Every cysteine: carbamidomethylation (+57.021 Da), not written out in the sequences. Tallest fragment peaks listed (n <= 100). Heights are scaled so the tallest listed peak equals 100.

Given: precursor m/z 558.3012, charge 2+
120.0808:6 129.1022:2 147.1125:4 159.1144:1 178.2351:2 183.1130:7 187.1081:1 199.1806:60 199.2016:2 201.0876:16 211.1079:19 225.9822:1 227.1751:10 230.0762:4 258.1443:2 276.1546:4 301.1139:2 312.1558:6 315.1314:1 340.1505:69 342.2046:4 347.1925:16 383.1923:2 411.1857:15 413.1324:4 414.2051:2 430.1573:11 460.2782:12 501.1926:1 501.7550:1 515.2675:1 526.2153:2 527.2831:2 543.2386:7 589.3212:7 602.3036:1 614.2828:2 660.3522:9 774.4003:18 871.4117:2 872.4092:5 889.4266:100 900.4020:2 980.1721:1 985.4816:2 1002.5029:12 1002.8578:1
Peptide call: ILN[Deamidated]NAEIAEK (confidence 50%); alternatively LIN[Deamidated]NAEIAEK (confidence 50%)
The I/L forms fit the peaks equally well.
Fragment annotation for the leading candidate:
y1-H2O	129.1022
y1	147.1125
a2	199.1806
internal AE	201.0876
b2	227.1751
internal N[Deamidated]N	230.0762
y2-H2O	258.1443
y2	276.1546
internal N[Deamidated]NA	301.1139
internal NAE	315.1314
b3	342.2046
y3	347.1925
internal N[Deamidated]NAE	430.1573
y4	460.2782
y9²⁺	501.7550
b5	527.2831
y5	589.3212
y6	660.3522
y7	774.4003
y8-H2O	871.4117
y8-NH3	872.4092
y8	889.4266
y9-NH3	985.4816
y9	1002.5029

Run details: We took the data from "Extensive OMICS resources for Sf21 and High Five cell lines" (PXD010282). Species listed for the study: Spodoptera frugiperda and Trichoplusia ni. Sample conditions: strain: High Five; material: cells; extract: tryptic peptides, high pH reversed-phase prefractionated; method: MaxQuant Andromeda peak list, HCD FTMS. Proteolysis: trypsin. Fragment peaks have been charge-reduced to 1+ wherever their charge could be determined.